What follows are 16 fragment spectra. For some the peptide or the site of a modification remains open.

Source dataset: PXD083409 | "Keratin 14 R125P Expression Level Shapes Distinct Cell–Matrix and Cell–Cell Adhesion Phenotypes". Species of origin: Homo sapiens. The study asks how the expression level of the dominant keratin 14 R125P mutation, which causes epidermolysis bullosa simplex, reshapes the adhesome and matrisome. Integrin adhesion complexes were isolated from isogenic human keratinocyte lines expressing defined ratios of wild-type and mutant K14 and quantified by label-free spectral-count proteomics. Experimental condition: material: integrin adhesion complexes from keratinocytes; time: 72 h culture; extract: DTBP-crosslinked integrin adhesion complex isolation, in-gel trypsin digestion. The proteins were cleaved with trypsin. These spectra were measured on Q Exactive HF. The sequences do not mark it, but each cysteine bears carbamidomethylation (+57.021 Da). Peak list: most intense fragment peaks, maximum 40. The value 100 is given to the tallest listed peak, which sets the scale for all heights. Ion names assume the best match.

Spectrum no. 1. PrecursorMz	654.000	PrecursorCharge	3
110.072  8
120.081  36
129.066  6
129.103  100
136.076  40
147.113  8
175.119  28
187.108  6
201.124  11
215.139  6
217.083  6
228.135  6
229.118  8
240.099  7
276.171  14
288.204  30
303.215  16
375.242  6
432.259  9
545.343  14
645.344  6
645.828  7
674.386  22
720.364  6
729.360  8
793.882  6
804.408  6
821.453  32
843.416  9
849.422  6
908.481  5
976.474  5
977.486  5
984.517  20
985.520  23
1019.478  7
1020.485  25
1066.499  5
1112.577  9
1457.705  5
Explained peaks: 175.119: y1 | 303.215: y2 | 432.259: y3 | 545.343: y4 | 674.386: y5 | 821.453: y6 | 984.517: y7 | 1112.577: y8 | 276.171: b2 | 375.242: b3 | 720.364: b6 | 976.474: b8 | 201.124: int. VE-CO | 217.083: int. ES | 229.118: int. VE | 120.081: imm F | 136.076: imm Y | 985.520: y7 isotope
Proposed sequence: FKVESEQQYFEIEKR
Confidence: 0.99
Other possibilities: -
PTMs: none; Molecular formula: C89H134N22O28; Calculated monoisotopic mass: 1958.9738 Da; Intensity explained: 52%; Protein: Nucleoprotein TPR (TPR, P12270)

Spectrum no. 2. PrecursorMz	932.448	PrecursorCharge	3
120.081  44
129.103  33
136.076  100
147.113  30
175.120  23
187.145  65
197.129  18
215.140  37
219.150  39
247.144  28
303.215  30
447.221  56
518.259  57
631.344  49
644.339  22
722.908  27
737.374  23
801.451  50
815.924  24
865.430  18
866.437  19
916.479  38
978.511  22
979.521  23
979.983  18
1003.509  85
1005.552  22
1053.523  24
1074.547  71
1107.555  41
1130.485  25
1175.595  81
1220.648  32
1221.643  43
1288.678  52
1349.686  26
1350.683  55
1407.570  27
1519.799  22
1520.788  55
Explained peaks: 175.120: y1 | 303.215: y2 | 644.339: y5 | 979.983: y16++ | 1053.523: y17++ | 120.081: imm F | 136.076: imm Y
Proposed sequence: YGDPGSLFGFSLAM[+15.9949]HWQLQPEDKR
Confidence: 0.60
Other possibilities: anything else 0.40

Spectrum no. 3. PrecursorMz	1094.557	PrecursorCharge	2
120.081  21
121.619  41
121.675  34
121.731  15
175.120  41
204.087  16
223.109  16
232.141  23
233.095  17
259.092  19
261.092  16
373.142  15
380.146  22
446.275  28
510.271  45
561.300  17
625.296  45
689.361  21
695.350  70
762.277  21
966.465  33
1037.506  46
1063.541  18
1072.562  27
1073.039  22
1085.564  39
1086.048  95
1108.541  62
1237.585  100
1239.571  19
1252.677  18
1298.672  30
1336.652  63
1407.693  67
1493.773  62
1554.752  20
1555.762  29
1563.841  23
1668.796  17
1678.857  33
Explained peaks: 175.120: y1 | 510.271: y4 | 625.296: y5 | 1493.773: y13 | 695.350: b6 | 1252.677: b11 | 1563.841: b14 | 1678.857: b15 | 561.300: b10-H2O++ | 1085.564: precursor-H2O++ | 1086.048: precursor-NH3++ | 120.081: imm F
Proposed sequence: RPTPQDSPIFLPVDDTSFR
Confidence: 0.90
Other possibilities: -
PTMs: none; Molecular formula: C98H150N26O31; Calculated monoisotopic mass: 2187.0960 Da; Intensity explained: 37%; Protein: Fatty acid synthase (FASN, P49327)

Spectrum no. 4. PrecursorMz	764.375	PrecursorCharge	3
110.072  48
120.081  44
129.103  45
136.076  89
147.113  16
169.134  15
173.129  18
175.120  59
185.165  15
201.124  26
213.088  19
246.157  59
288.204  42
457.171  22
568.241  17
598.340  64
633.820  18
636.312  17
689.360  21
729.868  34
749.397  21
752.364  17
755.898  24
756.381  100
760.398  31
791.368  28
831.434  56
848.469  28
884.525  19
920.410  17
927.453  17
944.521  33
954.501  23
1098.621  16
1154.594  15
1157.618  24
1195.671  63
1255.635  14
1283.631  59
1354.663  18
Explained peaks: 147.113: y1 | 791.368: y8 | 920.410: y9 | 636.312: b6 | 749.397: b7 | 848.469: b8 | 129.103: y1-H2O | 831.434: b8-NH3 | 110.072: imm H | 120.081: imm F | 136.076: imm Y
Proposed sequence: NLDHGVLVVGYGFEGANSNNSK
Confidence: 0.90
Other possibilities: -
PTMs: none; Molecular formula: C99H151N29O34; Calculated monoisotopic mass: 2290.0978 Da; Intensity explained: 31%; Protein: Cathepsin L2 (CTSV, O60911)

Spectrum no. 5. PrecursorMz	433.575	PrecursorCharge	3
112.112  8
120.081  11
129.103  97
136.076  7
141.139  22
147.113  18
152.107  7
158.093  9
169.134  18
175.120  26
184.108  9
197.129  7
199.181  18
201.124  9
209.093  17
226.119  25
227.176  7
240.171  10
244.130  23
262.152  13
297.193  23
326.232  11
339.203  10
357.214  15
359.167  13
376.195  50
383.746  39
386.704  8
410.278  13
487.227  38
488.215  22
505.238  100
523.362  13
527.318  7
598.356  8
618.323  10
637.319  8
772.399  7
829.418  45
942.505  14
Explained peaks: 175.120: y1 | 772.399: y6 | 386.704: y6++ | 527.318: b5 | 598.356: b6 | 158.093: y1-NH3 | 136.076: imm Y
Proposed sequence: SVQVLAYYTVR
Confidence: 0.90
Other possibilities: -
PTMs: none; Molecular formula: C60H95N15O17; Calculated monoisotopic mass: 1297.7030 Da; Intensity explained: 9%; Protein: Receptor-type tyrosine-protein phosphatase zeta (PTPRZ1, P23471)

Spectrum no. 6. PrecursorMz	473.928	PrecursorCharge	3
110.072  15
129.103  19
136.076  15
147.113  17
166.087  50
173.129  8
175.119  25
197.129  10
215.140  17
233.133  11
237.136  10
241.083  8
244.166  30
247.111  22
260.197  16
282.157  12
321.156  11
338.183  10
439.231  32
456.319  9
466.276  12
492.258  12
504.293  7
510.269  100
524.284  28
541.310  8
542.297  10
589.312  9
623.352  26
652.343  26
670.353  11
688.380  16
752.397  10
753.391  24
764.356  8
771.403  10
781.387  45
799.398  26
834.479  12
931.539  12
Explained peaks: 147.113: y1 | 244.166: y2 | 834.479: y8 | 931.539: y9 | 466.276: y9++ | 247.111: b2 | 129.103: y1-H2O | 652.343: y12-NH3++ | 110.072: imm H
Proposed sequence: VM[+15.9949]IEPSGPIHVPK
Confidence: 0.90
Other possibilities: -
PTMs: oxidation on M2; Molecular formula: C64H106N16O18S; Calculated monoisotopic mass: 1418.7592 Da; Intensity explained: 22%; Protein: Nephronectin (NPNT, Q6UXI9)

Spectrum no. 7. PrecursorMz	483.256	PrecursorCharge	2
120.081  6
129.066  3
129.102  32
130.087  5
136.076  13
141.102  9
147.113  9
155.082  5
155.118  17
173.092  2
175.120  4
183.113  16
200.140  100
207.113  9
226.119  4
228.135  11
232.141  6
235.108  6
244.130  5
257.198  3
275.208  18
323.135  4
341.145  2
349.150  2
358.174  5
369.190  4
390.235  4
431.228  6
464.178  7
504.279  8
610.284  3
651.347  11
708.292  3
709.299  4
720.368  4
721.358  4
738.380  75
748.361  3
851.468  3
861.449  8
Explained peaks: 147.113: y1 | 275.208: y2 | 390.235: y3 | 504.279: y4 | 651.347: y5 | 738.380: y6 | 851.468: y7 | 228.135: b2 | 129.102: y1-H2O | 130.087: y1-NH3 | 257.198: y2-H2O | 244.130: y4-NH3++ | 720.368: y6-H2O | 721.358: y6-NH3 | 200.140: a2 | 207.113: int. SF-CO | 235.108: int. SF | 349.150: int. SFN | 358.174: int. NDK | 464.178: int. SFND | 120.081: imm F
Proposed sequence: NISFNDKK
Confidence: 0.99
Other possibilities: -
PTMs: none; Molecular formula: C42H68N12O14; Calculated monoisotopic mass: 964.4978 Da; Intensity explained: 74%

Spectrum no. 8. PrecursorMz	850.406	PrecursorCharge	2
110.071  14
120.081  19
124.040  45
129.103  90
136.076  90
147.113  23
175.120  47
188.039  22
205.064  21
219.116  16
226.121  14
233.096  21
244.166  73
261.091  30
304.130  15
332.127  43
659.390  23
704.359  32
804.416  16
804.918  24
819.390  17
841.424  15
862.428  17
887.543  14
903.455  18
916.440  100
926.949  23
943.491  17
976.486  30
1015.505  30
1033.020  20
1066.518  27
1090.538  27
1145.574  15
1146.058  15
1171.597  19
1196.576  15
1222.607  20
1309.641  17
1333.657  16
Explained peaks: 147.113: y1 | 244.166: y2 | 1222.607: y11 | 129.103: y1-H2O | 1333.657: y12-NH3 | 332.127: b3-H2O | 136.076: imm Y
Proposed sequence: EGYQGDGLTCVYIPK
Confidence: 0.60
Other possibilities: anything else 0.40

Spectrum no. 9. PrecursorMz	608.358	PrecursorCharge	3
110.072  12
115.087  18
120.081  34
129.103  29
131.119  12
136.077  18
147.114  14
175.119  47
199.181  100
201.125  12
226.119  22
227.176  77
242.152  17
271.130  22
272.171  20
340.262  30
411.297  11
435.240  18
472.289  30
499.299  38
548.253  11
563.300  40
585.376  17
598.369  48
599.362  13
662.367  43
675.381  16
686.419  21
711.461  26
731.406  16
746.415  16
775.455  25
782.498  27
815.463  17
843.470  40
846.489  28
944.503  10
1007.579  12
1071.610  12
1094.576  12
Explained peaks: 175.119: y1 | 435.240: y3 | 563.300: y4 | 662.367: y5 | 775.455: y6 | 846.489: y7 | 1071.610: y9 | 227.176: b2 | 340.262: b3 | 499.299: y4-CH4SO | 598.369: y5-CH4SO | 199.181: a2 | 226.119: int. PQ | 242.152: int. QI | 411.297: int. IILA
Proposed sequence: LIILANGGPQALVQIM[+15.9949]R
Confidence: 0.99
Other possibilities: -
PTMs: oxidation on M16; Molecular formula: C81H143N23O22S; Calculated monoisotopic mass: 1822.0499 Da; Intensity explained: 54%; Protein: Junction plakoglobin (JUP, P14923)

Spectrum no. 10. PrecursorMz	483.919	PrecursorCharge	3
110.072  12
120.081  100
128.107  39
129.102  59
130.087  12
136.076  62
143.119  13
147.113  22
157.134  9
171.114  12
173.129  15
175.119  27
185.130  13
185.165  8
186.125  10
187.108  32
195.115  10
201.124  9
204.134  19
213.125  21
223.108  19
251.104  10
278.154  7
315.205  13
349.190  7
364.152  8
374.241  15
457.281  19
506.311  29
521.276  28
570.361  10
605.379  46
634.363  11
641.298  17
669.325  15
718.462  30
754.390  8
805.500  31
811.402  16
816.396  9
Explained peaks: 147.113: y1 | 204.134: y2 | 374.241: y4 | 521.276: y5 | 634.363: y6 | 669.325: b6 | 816.396: b7 | 129.102: y1-H2O | 130.087: y1-NH3 | 186.125: y2-H2O | 457.281: y5-CH4SO | 570.361: y6-CH4SO | 187.108: a2 | 315.205: a3 | 120.081: imm F
Proposed sequence: DVKPDNFLM[+15.9949]GLGK
Confidence: 0.99
Other possibilities: -
PTMs: oxidation on M9; Molecular formula: C64H104N16O20S; Calculated monoisotopic mass: 1448.7334 Da; Intensity explained: 44%

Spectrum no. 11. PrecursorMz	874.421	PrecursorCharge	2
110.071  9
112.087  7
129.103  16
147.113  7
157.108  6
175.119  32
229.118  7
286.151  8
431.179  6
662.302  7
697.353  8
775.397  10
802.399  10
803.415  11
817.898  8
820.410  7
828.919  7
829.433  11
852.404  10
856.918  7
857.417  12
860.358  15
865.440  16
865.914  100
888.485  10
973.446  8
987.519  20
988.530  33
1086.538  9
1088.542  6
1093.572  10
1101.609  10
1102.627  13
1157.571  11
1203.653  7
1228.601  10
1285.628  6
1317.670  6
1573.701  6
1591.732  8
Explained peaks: 175.119: y1 | 662.302: y6 | 775.397: y7 | 888.485: y8 | 1088.542: y10 | 1317.670: y12 | 1591.732: y14 | 431.179: b3 | 860.358: b7 | 973.446: b8 | 1086.538: b9 | 1157.571: b10 | 1228.601: b11 | 1285.628: b12 | 1573.701: b14 | 157.108: y1-H2O | 286.151: y2-NH3 | 865.914: precursor-NH3++ | 112.087: imm R-NH3
Proposed sequence: RCNTQAELLAAGCQR
Confidence: 0.99
Other possibilities: -
PTMs: only the fixed ones; Molecular formula: C68H118N26O24S2; Calculated monoisotopic mass: 1746.8254 Da; Intensity explained: 53%; Protein: Integrin beta-4 (ITGB4, P16144)

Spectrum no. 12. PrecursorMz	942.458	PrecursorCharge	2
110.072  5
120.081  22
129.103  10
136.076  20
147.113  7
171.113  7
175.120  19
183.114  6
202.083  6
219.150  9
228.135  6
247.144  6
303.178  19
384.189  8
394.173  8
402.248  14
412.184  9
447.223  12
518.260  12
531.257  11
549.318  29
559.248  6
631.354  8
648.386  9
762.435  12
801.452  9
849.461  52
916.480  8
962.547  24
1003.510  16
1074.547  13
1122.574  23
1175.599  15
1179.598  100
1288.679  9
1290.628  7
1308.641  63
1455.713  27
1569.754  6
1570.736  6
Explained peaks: 175.120: y1 | 303.178: y2 | 402.248: y3 | 549.318: y4 | 648.386: y5 | 762.435: y6 | 849.461: y7 | 962.547: y8 | 1122.574: y9 | 1179.598: y10 | 1308.641: y11 | 1455.713: y12 | 1569.754: y13 | 171.113: b2 | 228.135: b3 | 631.354: y5-NH3 | 1290.628: y11-H2O | 412.184: b5-NH3 | 559.248: b6-NH3 | 202.083: int. SN | 219.150: int. VF-CO | 247.144: int. VF | 120.081: imm F
Proposed sequence: LGGSNFEGCISNVFVQR
Confidence: 0.99
Other possibilities: -
PTMs: only the fixed ones; Molecular formula: C81H126N24O26S; Calculated monoisotopic mass: 1882.8996 Da; Intensity explained: 73%; Protein: Laminin subunit alpha-3 (LAMA3, Q16787)

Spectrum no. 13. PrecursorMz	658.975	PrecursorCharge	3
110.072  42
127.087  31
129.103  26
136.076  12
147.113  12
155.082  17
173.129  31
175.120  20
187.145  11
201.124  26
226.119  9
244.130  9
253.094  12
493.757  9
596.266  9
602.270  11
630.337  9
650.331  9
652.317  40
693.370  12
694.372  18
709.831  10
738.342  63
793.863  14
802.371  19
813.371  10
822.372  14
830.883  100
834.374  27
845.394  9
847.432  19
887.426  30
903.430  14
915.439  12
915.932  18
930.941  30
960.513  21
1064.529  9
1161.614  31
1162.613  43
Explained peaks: 175.120: y1 | 834.374: y13++ | 602.270: y14+++ | 110.072: imm H | 136.076: imm Y
Proposed sequence: GLHSENREDEGWQVYR
Confidence: 0.60
Other possibilities: anything else 0.40

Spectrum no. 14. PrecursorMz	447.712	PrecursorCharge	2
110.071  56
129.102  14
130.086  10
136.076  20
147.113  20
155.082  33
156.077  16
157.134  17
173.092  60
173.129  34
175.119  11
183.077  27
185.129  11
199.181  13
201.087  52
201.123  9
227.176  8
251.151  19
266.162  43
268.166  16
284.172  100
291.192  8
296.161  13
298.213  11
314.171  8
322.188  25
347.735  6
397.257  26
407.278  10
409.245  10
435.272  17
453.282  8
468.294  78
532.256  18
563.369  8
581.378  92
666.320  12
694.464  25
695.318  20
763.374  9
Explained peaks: 175.119: y1 | 666.320: y6 | 763.374: y7
Proposed sequence: MPSGEFAR
Confidence: 0.90
Other possibilities: -
PTMs: none; Molecular formula: C38H59N11O12S; Calculated monoisotopic mass: 893.4065 Da; Intensity explained: 3%; Protein: Proliferating cell nuclear antigen (PCNA, P12004)

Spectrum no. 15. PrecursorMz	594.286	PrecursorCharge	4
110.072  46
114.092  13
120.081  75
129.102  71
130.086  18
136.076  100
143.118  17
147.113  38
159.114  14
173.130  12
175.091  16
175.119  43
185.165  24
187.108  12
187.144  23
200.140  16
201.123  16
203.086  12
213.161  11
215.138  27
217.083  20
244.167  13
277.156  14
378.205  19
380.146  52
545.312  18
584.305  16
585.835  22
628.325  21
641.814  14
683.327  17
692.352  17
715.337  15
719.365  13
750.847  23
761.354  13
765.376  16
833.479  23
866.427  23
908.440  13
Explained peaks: 175.119: y1 | 628.325: y6 | 765.376: y7 | 866.427: y8 | 584.305: y11++ | 641.814: y12++ | 715.337: y13++ | 750.847: y14++ | 203.086: b2 | 761.354: b8 | 175.091: a2 | 110.072: imm H
Proposed sequence: MASVGLSDIAM[+15.9949]DTTVTHATSHGR
Confidence: 0.90
Other possibilities: -
PTMs: oxidation on M11; Molecular formula: C96H160N30O36S2; Calculated monoisotopic mass: 2373.1053 Da; Intensity explained: 26%; Protein: Basement membrane-specific heparan sulfate proteoglycan core protein (HSPG2, P98160)

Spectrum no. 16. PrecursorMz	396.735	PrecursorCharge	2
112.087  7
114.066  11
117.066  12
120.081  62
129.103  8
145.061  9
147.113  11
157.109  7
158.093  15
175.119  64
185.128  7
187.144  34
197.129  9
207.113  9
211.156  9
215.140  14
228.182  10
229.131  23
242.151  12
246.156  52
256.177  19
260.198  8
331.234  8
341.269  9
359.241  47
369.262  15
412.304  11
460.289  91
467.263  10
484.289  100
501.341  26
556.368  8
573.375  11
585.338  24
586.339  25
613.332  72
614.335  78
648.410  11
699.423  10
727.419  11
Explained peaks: 147.113: y1 | 260.198: y2 | 331.234: y3 | 501.341: y5 | 648.410: y6 | 145.061: b2 | 129.103: y1-H2O | 117.066: a2 | 120.081: imm F
Proposed sequence: GSFGLALK
Confidence: 0.90
Other possibilities: -
PTMs: none; Molecular formula: C37H61N9O10; Calculated monoisotopic mass: 791.4541 Da; Intensity explained: 16%; Protein: Tensin-4 (TNS4, Q8IZW8)